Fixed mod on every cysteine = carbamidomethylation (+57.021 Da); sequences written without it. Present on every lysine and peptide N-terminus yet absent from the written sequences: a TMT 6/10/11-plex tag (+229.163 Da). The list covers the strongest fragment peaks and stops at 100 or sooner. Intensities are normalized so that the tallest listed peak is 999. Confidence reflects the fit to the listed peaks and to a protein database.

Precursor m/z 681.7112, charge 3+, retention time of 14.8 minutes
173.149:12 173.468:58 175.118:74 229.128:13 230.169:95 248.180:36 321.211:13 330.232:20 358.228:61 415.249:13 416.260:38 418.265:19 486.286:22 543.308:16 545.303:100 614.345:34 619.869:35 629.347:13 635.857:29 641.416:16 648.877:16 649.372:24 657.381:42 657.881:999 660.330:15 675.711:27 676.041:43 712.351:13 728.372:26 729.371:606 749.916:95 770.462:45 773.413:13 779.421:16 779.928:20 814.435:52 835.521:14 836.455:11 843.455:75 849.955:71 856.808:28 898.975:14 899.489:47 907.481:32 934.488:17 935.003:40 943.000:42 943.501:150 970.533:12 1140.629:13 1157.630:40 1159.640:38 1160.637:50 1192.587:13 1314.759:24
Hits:
* QGAGADPSKLDEAVAR (99%)
Modifications: only the fixed ones | Molecular formula: C81[13C]8H149N23[15N]2O29 | Precursor error: -2.2 ppm | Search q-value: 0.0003 | Protein match: Alanine--tRNA ligase (ALA1, G0SF58) | Location: 1076-1091 | Protein's organism: Chaetomium thermophilum | Neutral mass: 2042.112 Da | Stretches of unproven order: P7-K9
Peaks accounted for:
- 657.881: y10^2+
- 729.371: b6
- 545.303: y5
- 230.169: whole tag
- 749.916: b11^2+
- 843.455: y15^2+
- 175.118: y1
- 849.955: b13^2+
- 358.228: b1
- 814.435: b12^2+
- 899.489: b14^2+
- 770.462: internal-PSKLD
- 676.041: prec-17^3+
- 935.003: b15^2+
- 416.260: y4
- 614.345: b5
- 635.857: b9^2+
- 675.711: prec-18^3+
- 649.372: y10-17^2+
- 1314.759: y10
- 486.286: b3
- 330.232: a1
- 779.928: y13^2+ iso1
- 648.877: y10-18^2+
- 779.421: y13^2+
- 543.308: b4
- 660.330: y6
- 712.351: b6-17
- 229.128: y2-17
- 415.249: b2
- 773.413: y7

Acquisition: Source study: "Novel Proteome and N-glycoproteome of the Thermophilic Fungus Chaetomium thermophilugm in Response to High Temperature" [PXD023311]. The biological material was derived from Thermochaetoides thermophila. Digestion was done with trypsin. How were the spectra acquired? On Q Exactive Plus, using HCD.